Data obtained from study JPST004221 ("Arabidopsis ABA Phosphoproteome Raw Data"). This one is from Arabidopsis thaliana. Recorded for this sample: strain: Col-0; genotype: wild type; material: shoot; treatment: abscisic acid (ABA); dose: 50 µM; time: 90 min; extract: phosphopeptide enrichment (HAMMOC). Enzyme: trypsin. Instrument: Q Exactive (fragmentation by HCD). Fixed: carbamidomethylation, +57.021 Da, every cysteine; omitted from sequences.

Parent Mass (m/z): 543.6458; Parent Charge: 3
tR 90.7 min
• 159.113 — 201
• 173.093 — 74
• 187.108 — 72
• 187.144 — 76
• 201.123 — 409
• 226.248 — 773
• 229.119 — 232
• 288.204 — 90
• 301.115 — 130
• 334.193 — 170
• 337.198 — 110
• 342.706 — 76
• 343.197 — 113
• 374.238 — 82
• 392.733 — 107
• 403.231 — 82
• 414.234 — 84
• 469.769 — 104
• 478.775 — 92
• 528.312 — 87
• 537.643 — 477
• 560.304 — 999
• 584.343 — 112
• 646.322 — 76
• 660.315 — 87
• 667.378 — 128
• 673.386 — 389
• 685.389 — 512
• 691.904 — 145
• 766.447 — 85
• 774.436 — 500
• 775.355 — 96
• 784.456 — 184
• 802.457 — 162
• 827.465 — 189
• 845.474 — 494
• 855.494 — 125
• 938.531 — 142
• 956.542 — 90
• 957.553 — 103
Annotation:
y3+ +NIK	374.238
y5+ +GE	560.304
y6+ +L	673.386
y6++	337.198
y7+ +T	774.436
y8+ +A	845.474
b2+ +DL	229.119
b5+ +VKQ	584.343
b6+ +T	685.389
b6++	343.197
b7+ +V	784.456
b7++	392.733
b8+ +A	855.494
b9+ +T	956.542
b9++	478.775
y8-H2O+	827.465
y8-H2O++	414.234
y13-H2O++	691.904
b6-H2O+	667.378
b6-H2O++	334.193
b7-H2O+	766.447
b9-H2O+	938.531
b9-H2O++	469.769
a2+	201.123
precursor-H2O+++	537.643
internal AT	173.093
internal GEN	301.115
b9+ isotope	957.553
Call: DLVKQTVATLGENIK (prob. 99%)
Modifications: none; Elemental formula: C71H125N19O24; Calculated monoisotopic mass: 1627.9145 Da; Matched intensity: 77%; Cleavages seen: 8 of 14; Measured neutral mass: 1627.916 Da